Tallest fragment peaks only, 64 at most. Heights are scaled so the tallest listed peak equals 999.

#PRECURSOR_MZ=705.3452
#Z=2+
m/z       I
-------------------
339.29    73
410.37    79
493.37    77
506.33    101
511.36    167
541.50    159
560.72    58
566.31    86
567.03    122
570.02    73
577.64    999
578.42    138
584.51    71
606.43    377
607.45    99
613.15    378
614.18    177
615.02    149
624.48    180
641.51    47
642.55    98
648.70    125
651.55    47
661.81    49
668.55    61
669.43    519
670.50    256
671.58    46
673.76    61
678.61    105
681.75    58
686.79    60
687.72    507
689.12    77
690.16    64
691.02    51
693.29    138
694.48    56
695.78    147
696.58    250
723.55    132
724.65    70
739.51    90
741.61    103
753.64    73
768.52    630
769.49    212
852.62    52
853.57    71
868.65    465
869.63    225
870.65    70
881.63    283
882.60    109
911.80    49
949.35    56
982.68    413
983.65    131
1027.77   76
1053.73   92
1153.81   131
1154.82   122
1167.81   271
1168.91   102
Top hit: EINATIVYEDDK [99%]
Modifications: none; Molecular formula: C61H96N14O24; Calculated mass: 1408.6722 Da; Error: +2.6 ppm; Explained intensity: 41%; Backbone bonds with an ion: 7 of 11; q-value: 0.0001; Precursor neutral mass: 1408.676 Da; Order taken from the database: E1-I2, E9-K12
Ions assigned:
- 339.29: b3-H2O
- 410.37: b4-H2O
- 506.33: y4
- 511.36: b5-H2O
- 584.51: y10²⁺
- 624.48: b6-H2O
- 642.55: b6
- 669.43: y5
- 670.50: y5 isotope
- 696.58: precursor-H2O²⁺
- 723.55: b7-H2O
- 741.61: b7
- 768.52: y6
- 769.49: y6 isotope
- 881.63: y7
- 882.60: y7 isotope
- 982.68: y8
- 983.65: y8 isotope
- 1053.73: y9
- 1167.81: y10
- 1168.91: y10 isotope

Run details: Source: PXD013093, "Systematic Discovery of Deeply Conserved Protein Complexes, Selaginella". The origin of the sample is Selaginella moellendorffii. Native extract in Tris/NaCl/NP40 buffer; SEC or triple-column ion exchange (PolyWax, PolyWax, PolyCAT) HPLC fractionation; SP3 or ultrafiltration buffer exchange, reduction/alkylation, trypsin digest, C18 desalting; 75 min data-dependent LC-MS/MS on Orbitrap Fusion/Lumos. The sample: run type: fraction series; material: green tissue; extract: native protein extract, size exclusion chromatography; fraction: SEC fraction 26. enzyme=trypsin. These spectra were measured on Orbitrap Fusion Lumos. Low-resolution MS/MS; allow 0.5 m/z on fragment masses.